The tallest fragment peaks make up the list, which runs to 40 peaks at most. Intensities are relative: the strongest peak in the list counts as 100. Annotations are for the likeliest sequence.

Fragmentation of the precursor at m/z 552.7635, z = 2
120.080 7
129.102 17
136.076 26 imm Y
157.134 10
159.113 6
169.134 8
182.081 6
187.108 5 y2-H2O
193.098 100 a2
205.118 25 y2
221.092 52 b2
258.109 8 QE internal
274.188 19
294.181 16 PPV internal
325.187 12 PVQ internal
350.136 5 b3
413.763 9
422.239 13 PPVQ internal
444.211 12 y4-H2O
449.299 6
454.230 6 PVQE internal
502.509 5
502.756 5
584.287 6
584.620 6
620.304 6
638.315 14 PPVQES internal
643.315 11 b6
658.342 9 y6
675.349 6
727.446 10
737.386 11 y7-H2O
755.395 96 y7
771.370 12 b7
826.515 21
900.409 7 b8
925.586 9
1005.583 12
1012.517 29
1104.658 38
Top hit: GYEPPVQESV
How sure: 0.99
Alternatives: n/a
Elemental formula: C49H73N11O18
Explained intensity: 65%
Bonds covered: 6 of 9
Taxon: Homo sapiens
Order not shown by the fragments: G1-Y2, P5-V6, S9-V10

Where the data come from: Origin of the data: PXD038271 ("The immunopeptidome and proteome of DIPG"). The sample was obtained from Homo sapiens. Sample conditions: strain: SU-DIPG35; material: cultured cells; health: diffuse intrinsic pontine glioma; medium: tumor stem medium; extract: HLA-A2 peptide pull-down (BB7.2); method: Q Exactive Plus, nanoLC-MS/MS DDA. No enzymatic digestion preceded the measurement of these peptides.